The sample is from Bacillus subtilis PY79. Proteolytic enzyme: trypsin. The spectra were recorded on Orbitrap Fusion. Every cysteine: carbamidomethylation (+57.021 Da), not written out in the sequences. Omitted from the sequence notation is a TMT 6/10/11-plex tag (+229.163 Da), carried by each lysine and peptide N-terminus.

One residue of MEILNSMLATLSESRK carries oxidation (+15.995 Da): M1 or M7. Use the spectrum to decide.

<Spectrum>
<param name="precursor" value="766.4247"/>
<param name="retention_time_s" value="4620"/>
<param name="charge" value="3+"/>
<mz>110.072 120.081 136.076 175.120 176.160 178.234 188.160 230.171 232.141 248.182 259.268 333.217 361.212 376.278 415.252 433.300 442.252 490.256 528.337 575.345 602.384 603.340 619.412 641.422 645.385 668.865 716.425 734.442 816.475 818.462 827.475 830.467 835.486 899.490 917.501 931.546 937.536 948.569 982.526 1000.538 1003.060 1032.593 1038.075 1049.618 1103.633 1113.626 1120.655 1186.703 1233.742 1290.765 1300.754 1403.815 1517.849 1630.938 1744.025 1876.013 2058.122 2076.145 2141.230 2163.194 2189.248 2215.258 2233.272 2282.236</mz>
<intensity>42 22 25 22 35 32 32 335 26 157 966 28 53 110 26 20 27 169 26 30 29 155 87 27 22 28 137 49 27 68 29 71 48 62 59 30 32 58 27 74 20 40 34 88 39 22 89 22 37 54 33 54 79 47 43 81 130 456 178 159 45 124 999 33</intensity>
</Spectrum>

Supporting ion data: b2 at 490.256, b3 at 603.340 and b4 at 716.425. Fit: M7, not M1. The modification lies on M7, hence MEILNSM[+15.9949]LATLSESRK.

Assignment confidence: 99%
Assigned peaks: 376.278 [y1 +K]; 619.412 [y3 +SR]; 835.486 [y5 +SE]; 948.569 [y6 +L]; 1049.618 [y7 +T]; 1120.655 [y8 +A]; 1233.742 [y9 +L]; 361.212 [b1 +M]; 490.256 [b2 +E]; 603.340 [b3 +I]; 716.425 [b4 +L]; 830.467 [b5 +N]; 917.501 [b6 +S]; 602.384 [y3-NH3]; 818.462 [y5-NH3]; 931.546 [y6-NH3]; 1032.593 [y7-NH3]; 1103.633 [y8-NH3]; 1403.815 [y11-CH4SO]; 1517.849 [y12-CH4SO]; 1630.938 [y13-CH4SO]; 1744.025 [y14-CH4SO]; 899.490 [b6-H2O]; 1000.538 [b7-CH4SO]; 1113.626 [b8-CH4SO]; 333.217 [a1]; 575.345 [a3]; 230.171 [whole tag]
Another precursor seems to contribute: NAIIATGSRPIELPNFK/3 at m/z 767.12, with 415.252 [b2]; 528.337 [b3]; 641.422 [b4]; 734.442 [y4]; 1186.703 [y8]